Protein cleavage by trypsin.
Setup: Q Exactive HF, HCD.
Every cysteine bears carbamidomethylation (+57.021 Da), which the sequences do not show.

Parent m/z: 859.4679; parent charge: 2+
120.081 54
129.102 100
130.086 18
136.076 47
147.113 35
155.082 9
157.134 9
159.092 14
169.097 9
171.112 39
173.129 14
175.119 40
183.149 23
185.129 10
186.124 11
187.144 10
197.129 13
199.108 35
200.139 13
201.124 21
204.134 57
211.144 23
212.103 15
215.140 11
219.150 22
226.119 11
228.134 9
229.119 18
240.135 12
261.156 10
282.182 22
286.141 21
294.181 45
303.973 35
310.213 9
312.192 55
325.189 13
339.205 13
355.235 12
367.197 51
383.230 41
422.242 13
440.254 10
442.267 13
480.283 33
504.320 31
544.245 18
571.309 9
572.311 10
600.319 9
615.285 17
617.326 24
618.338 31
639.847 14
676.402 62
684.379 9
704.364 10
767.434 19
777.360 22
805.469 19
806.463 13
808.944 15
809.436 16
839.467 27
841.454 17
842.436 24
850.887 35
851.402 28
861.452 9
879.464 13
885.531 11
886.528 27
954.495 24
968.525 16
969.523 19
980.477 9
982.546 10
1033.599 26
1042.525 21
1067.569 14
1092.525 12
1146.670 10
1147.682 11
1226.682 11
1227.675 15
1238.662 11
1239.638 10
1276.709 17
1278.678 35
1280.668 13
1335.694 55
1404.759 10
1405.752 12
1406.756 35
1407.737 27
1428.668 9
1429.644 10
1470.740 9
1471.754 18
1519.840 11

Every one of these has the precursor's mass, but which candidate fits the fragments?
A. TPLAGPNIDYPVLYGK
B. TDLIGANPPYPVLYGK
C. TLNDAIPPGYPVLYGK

Candidate A, TPLAGPNIDYPVLYGK.

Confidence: 0.99
Ion assignments: 129.10: y1-18, 130.09: y1-17, 136.08: Y immonium, 147.11: y1, 171.11: a2, 186.12: y2-18, 199.11: b2, 204.13: y2, 226.12: AGP internal, 282.18: PLA internal, 294.18: b3-18, 310.21: PVL internal, 312.19: b3, 325.19: PNI internal, 339.21: PLAG internal, 355.24: a4, 367.20: y3, 383.23: b4, 422.24: b5-18, 440.25: b5, 480.28: y4, 639.85: y11(2+), 676.40: y6, 808.94: y15(2+), 839.47: y7, 861.45: b9-18, 879.46: b9, 954.50: y8, 1042.53: b10, 1067.57: y9, 1238.66: b12, 1278.68: y11, 1335.69: y12, 1406.76: y13, 1519.84: y14